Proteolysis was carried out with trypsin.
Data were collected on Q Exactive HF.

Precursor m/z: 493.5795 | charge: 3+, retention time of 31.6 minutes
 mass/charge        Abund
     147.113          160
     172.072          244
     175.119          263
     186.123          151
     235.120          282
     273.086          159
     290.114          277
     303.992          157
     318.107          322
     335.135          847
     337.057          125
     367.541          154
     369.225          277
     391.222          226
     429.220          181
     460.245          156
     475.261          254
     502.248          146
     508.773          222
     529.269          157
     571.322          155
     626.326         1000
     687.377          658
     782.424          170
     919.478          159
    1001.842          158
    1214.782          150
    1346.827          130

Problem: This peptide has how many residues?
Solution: Peptide length = 15 residues.

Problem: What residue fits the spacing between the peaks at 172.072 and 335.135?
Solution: The difference is 163.063, which corresponds to tyrosine (Y), residue mass 163.063.

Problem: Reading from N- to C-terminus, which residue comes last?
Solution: That is lysine (K).

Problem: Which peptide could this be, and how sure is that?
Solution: NGYQPHRPPGGGGGK
Certainty: 0.99

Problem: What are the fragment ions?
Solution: [(147.11, "y1"), (172.07, "b2"), (186.12, "y2-H2O"), (235.12, "internal PH"), (318.11, "b3-NH3"), (335.14, "b3"), (391.22, "internal PHR"), (460.25, "y10 2+"), (508.77, "y11 2+"), (529.27, "y7"), (626.33, "y8"), (782.42, "y9"), (919.48, "y10")]

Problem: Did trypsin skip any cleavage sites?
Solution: None were missed.

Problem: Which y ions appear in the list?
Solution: y1, y7, y8, y9, y10 and y11.

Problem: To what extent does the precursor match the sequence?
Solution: Compared with the calculated m/z (493.5798), the error amounts to -0.5 ppm.

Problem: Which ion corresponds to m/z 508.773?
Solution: Peak m/z 508.773 -> y11 2+: the last 11 residues (PHRPPGGGGGK), charge 2+.